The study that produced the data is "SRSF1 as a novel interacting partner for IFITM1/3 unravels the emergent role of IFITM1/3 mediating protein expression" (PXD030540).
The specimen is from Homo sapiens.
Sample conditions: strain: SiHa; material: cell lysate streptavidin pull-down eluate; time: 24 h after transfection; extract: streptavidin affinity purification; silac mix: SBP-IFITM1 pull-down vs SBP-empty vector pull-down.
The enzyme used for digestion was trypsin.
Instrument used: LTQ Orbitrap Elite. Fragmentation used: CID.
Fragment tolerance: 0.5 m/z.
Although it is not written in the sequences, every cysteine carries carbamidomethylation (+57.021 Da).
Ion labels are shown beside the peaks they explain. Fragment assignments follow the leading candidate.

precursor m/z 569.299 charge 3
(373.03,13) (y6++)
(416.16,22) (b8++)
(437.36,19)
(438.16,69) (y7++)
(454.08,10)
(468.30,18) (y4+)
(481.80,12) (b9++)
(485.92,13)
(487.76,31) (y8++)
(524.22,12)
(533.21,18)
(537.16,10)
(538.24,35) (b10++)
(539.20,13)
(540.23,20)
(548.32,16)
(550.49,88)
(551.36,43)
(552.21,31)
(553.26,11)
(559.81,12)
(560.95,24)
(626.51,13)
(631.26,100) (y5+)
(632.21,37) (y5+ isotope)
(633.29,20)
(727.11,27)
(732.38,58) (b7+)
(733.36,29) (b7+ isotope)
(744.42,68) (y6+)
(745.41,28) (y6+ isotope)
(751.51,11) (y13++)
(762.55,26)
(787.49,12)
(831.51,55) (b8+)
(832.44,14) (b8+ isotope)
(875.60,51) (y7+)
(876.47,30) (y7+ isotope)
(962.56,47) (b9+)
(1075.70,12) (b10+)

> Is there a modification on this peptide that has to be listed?
Yes, the peptide bears a heavy SILAC label on K15.

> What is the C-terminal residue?
Lysine, K.

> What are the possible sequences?
FGVVTEVVMIYDAEK(+6)
P(correct): 0.99

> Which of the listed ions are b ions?
b7, b8, b9 and b10.

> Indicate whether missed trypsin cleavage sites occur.
No missed sites.